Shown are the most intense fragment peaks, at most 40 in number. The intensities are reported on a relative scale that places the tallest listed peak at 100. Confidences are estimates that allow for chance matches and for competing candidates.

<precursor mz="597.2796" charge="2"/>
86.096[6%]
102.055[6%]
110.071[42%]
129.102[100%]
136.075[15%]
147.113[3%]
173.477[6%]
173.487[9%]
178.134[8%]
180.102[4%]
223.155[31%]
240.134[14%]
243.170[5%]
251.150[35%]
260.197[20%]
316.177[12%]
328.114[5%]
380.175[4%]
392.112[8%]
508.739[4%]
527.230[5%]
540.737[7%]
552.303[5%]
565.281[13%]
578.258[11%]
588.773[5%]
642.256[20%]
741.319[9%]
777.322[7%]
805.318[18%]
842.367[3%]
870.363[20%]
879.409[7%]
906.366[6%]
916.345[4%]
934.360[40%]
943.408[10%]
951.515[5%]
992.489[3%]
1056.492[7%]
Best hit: HLM[Oxidation]EDYEKL (confidence 99%)
Monoisotopic mass: 1192.5434 Da; Mass error: +1.0 ppm; Cleavages seen: 6 of 8; Protein: Alpha-actinin-4 (ACTN4, O43707); Residues: 293-301; Order not shown by the fragments: M3-E4, K8-L9
Fragment matches:
- imm(L/I), 86.096
- imm(E), 102.055
- imm(H), 110.071
- imm(Y), 136.075
- a2, 223.155
- y2-NH3, 243.170
- b2, 251.150
- y2, 260.197
- b3-H2O, 380.175
- internal M[Oxidation]ED, 392.112
- b4, 527.230
- y4, 552.303
- precursor-CH4SO++, 565.281
- b5-CH4SO, 578.258
- b5, 642.256
- b6-CH4SO, 741.319
- a6, 777.322
- b6, 805.318
- b7-CH4SO, 870.363
- y7-CH4SO, 879.409
- a7, 906.366
- b7-H2O, 916.345
- b7, 934.360
- y7, 943.408
- y8-CH4SO, 992.489
- y8, 1056.492

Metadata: Origin (species): Homo sapiens. Conditions of this sample: run type: fraction series; strain: SK-N-MC expressing HLA-A*02:01; material: cells; health: Ewing sarcoma; treatment: interferon gamma; dose: 100 IU/mL; time: 24 h; extract: HLA class I peptides (bb7.2 immunoprecipitation); fraction: 8. No protease was added before measurement. For these measurements the instrument was Orbitrap Fusion and fragmentation was done by HCD.